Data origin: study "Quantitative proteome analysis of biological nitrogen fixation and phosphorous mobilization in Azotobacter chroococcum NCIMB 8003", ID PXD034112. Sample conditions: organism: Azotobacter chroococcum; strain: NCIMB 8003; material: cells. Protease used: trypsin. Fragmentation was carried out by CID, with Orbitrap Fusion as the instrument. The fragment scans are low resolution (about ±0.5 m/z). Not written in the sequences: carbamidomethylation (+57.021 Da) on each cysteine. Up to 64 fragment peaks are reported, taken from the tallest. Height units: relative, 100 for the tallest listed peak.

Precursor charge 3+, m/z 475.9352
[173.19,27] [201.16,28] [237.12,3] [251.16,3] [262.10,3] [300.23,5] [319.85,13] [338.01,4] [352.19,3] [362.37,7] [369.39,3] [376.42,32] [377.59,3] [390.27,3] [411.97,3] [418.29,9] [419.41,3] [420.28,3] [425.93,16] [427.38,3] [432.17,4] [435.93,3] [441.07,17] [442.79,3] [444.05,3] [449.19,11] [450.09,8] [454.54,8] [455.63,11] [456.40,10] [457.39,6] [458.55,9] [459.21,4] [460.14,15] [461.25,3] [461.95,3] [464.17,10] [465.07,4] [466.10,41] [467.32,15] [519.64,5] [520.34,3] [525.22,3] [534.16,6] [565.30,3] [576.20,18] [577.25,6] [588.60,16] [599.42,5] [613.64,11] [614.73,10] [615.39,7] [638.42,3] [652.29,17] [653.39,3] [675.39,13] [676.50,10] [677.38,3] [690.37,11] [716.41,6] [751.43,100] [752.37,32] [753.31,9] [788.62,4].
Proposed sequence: IHHHLLVGENTR
Probability correct: 0.99
Mass error: +14.1 ppm | Matched intensity: 39% | Bond coverage: 6 of 11 | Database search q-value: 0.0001 | Order not shown by the fragments: I1-H2, G8-E9, N10-R12
Labelled peaks:
* 390.27 = y3 +NTR
* 576.20 = y5 +GE
* 675.39 = y6 +V
* 588.60 = y10++
* 251.16 = b2 +IH
* 525.22 = b4 +HH
* 638.42 = b5 +L
* 319.85 = b5++
* 751.43 = b6 +L
* 376.42 = b6++
* 425.93 = b7++ +V
* 577.25 = y5 isotope
* 752.37 = b6 isotope